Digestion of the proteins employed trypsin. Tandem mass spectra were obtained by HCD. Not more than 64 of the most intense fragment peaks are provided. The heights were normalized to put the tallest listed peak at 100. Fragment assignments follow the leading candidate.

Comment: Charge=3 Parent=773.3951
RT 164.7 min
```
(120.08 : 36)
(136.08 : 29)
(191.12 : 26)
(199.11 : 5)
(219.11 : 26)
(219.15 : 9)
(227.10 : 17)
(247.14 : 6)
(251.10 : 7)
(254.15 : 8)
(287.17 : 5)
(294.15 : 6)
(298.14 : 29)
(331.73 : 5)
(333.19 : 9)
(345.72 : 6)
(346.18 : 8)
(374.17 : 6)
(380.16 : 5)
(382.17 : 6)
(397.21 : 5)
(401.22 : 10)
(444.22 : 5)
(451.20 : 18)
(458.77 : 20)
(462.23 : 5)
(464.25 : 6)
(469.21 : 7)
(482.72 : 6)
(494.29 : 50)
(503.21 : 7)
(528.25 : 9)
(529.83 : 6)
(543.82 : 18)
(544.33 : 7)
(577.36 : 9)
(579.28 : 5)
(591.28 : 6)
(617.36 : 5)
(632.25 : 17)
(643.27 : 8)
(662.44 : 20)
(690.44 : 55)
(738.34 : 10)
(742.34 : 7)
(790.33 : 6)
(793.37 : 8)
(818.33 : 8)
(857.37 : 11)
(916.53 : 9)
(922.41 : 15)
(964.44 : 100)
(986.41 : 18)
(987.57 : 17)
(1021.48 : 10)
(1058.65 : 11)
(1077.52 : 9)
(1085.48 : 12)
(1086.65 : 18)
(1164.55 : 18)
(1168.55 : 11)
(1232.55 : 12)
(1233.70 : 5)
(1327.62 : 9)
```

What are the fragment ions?
y2 +M[Oxidation]K = 294.15, y4 +SF = 528.25, y5 +D = 643.27, y6 +V = 742.34, y7 +D = 857.37, y8 +E = 986.41, y9 +V = 1085.48, y10 +F = 1232.55, b5 = 577.36, b6 +I = 690.44, b6^2 = 345.72, b8 +PE = 916.53, b8^2 = 458.77, b9 +A = 987.57, b9^2 = 494.29, b10^2 +V = 543.82, b11 +F = 1233.70, b11^2 = 617.36, y4-64 = 464.25, y5-64 = 579.28, y7-64 = 793.37, y8-64 = 922.41, y9-64 = 1021.48, y10-64 = 1168.55, a6 = 662.44, int PEA = 298.14, int GIPE = 397.21, F immonium = 120.08

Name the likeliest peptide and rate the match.
RLHLGIPEAVFVEDVDSFM[Oxidation]K (very high, 99%)